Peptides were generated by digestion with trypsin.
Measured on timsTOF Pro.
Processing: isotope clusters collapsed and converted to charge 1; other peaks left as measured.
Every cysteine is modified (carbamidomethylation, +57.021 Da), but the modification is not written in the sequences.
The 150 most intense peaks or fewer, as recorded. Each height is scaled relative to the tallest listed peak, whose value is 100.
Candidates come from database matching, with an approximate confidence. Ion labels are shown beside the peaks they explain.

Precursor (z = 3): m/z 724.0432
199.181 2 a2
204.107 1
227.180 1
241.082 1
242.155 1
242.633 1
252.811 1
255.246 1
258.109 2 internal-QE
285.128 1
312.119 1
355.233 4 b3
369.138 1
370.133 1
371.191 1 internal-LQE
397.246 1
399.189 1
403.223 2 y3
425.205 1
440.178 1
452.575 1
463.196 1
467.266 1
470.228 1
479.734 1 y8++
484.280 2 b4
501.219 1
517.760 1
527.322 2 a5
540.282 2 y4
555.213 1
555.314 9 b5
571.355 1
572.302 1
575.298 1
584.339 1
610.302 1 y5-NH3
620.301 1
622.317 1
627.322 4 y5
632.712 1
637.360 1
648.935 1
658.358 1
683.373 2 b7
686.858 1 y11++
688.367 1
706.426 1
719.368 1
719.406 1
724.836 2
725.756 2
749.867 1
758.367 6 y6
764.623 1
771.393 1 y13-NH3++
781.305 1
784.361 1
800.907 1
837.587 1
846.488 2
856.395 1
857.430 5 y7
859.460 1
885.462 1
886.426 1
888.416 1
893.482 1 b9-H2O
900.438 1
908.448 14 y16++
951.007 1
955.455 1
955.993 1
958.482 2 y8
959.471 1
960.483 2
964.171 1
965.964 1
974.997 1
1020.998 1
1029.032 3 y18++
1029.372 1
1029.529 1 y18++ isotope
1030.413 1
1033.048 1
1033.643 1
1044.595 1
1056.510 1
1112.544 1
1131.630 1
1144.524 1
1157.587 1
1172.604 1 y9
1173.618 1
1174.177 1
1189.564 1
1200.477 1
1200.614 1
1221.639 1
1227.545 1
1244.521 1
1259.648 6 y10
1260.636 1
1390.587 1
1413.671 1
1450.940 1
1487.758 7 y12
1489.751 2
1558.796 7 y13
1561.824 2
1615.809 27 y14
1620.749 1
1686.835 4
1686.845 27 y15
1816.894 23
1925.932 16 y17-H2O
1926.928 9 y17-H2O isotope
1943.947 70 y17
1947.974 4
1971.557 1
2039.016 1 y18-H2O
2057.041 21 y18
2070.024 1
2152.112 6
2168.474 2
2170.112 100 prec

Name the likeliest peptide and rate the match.
ILQEAGADISK(hib)TVMSHLDR
ID confidence: 0.90

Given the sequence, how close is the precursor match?
The expected m/z is 724.0439, making the error -1.0 ppm.

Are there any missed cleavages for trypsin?
No missed sites.

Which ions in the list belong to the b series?
b3, b4, b5 and b7.